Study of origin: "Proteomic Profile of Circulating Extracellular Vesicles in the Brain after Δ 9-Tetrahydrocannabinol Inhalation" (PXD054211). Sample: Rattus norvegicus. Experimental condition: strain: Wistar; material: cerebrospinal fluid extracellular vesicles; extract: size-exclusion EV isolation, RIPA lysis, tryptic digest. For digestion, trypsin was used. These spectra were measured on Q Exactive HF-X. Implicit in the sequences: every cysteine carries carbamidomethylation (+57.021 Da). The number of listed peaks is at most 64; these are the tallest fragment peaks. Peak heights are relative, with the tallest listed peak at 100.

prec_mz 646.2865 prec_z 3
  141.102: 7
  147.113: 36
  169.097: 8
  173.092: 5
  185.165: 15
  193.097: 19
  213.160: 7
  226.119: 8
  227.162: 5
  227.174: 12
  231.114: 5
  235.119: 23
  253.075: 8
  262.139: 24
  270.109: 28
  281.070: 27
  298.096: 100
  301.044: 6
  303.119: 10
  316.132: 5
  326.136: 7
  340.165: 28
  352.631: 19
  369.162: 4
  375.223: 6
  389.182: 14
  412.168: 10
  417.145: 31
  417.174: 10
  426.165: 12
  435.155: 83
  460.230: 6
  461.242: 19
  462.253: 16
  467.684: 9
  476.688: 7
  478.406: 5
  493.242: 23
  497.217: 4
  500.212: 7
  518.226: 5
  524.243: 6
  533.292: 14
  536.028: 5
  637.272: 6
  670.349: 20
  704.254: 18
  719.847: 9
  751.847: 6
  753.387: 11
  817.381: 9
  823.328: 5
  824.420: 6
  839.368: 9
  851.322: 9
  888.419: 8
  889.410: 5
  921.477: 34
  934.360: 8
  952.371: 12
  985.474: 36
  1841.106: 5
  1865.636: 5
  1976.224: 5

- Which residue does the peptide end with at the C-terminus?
  Lysine [K].

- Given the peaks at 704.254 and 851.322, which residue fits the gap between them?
  The observed gap, 147.068, agrees with the residue mass of phenylalanine (F), 147.068.

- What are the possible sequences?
  CHHPGDFTPAM(+15.99)HASLDK
P(correct): 99%
Could also be: -

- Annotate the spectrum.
  147.113 = y1 +K | 262.139 = y2 +D | 375.223 = y3 +L | 462.253 = y4 +S | 533.292 = y5 +A | 670.349 = y6 +H | 817.381 = y7 +M(+15.99) | 888.419 = y8 +A | 985.474 = y9 +P | 493.242 = y9++ | 751.847 = y14++ | 298.096 = b2 +CH | 435.155 = b3 +H | 704.254 = b6 +PGD | 352.631 = b6++ | 851.322 = b7 +F | 426.165 = b7++ | 952.371 = b8 +T | 476.688 = b8++ | 753.387 = y7-CH4SO | 824.420 = y8-CH4SO | 921.477 = y9-CH4SO | 461.242 = y9-CH4SO++ | 719.847 = y14-CH4SO++ | 417.145 = b3-H2O | 934.360 = b8-H2O | 467.684 = b8-H2O++ | 823.328 = a7 | 141.102 = internal PA-CO | 169.097 = internal PA | 235.119 = internal HP | 270.109 = internal PGD | 316.132 = internal PAM(+15.99) | 417.174 = internal PGDF | 518.226 = internal PGDFT

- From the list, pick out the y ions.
  y1, y2, y3, y4, y5, y6, y7, y8, y9 and y14.

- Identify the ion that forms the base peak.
  m/z 298.096 is assigned as b2, that is, the first 2 residues (CH), charge 1+.